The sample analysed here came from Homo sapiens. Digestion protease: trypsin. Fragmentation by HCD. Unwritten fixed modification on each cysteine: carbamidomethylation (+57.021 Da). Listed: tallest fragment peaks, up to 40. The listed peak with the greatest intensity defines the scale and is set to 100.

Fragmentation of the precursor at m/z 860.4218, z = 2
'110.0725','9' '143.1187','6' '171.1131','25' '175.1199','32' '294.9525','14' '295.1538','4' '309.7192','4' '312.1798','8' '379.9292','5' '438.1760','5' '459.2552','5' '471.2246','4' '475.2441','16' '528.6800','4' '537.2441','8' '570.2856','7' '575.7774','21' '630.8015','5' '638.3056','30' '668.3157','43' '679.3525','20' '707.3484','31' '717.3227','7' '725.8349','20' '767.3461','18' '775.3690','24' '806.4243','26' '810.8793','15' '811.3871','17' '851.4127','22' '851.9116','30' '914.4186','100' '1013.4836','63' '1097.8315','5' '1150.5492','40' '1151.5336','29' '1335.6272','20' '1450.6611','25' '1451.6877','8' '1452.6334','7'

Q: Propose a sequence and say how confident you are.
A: VAVDGQHVFEYYHR (very high)

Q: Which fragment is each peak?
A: 110.0725 immonium H | 143.1187 a2 | 171.1131 b2 | 175.1199 y1 | 295.1538 y2-NH3 | 312.1798 y2 | 438.1760 internal DGQH | 475.2441 y3 | 570.2856 b6 | 575.7774 y8^2+ | 630.8015 y9-H2O^2+ | 638.3056 y4 | 668.3157 y10^2+ | 679.3525 a7 | 707.3484 b7 | 717.3227 y11-NH3^2+ | 725.8349 y11^2+ | 767.3461 y5 | 775.3690 y12^2+ | 806.4243 b8 | 810.8793 y13^2+ | 811.3871 y13^2+ M+1 | 851.4127 precursor-H2O^2+ | 851.9116 precursor-NH3^2+ | 914.4186 y6 | 1013.4836 y7 | 1150.5492 y8 | 1335.6272 y10 | 1450.6611 y11

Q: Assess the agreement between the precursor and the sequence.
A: Error +7.3 ppm vs. calculated m/z 860.4155.

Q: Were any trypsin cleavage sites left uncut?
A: The peptide contains none.